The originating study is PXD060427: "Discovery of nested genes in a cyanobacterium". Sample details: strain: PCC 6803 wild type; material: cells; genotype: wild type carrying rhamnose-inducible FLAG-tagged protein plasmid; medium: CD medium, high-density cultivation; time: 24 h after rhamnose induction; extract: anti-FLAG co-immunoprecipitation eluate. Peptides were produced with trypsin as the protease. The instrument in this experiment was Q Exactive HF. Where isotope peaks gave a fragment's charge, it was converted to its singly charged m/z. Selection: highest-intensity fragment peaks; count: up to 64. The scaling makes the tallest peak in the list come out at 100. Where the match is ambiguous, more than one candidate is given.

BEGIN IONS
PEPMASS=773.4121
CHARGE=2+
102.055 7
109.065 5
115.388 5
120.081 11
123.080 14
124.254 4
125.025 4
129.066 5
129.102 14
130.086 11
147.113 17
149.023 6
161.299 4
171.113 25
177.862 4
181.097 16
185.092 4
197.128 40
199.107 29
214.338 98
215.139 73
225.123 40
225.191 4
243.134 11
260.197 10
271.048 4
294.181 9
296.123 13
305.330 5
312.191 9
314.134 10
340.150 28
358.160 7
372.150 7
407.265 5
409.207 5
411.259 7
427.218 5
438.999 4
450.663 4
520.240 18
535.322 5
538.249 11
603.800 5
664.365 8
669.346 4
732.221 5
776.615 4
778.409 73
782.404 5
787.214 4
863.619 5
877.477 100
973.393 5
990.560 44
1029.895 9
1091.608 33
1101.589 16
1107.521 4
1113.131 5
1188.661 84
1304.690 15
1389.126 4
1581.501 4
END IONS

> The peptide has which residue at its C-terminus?
Residue: lysine (K).

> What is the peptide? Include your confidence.
ELDPTLVNEQFLK [99%]

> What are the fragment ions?
102.055 [a1], 120.081 [immonium F], 129.102 [y1-H2O], 130.086 [y1-NH3], 147.113 [y1], 171.113 [int. PT-CO], 181.097 [int. PT-H2O], 199.107 [int. PT], 215.139 [a2], 225.123 [b2-H2O], 243.134 [b2], 260.197 [y2], 294.181 [int. PTL-H2O], 296.123 [int. DPT-H2O], 312.191 [int. PTL], 314.134 [int. DPT], 340.150 [b3-H2O], 358.160 [b3], 372.150 [int. NEQ], 407.265 [y3], 411.259 [int. PTLV], 427.218 [int. LDPT], 535.322 [y4], 538.249 [b5-H2O], 664.365 [y5], 669.346 [b6], 778.409 [y6], 877.477 [y7], 990.560 [y8], 1091.608 [y9], 1188.661 [y10]

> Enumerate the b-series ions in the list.
b2, b3 and b6.

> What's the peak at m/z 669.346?
That's b6 at m/z 669.346, in other words the first 6 residues (ELDPTL), charge 1+.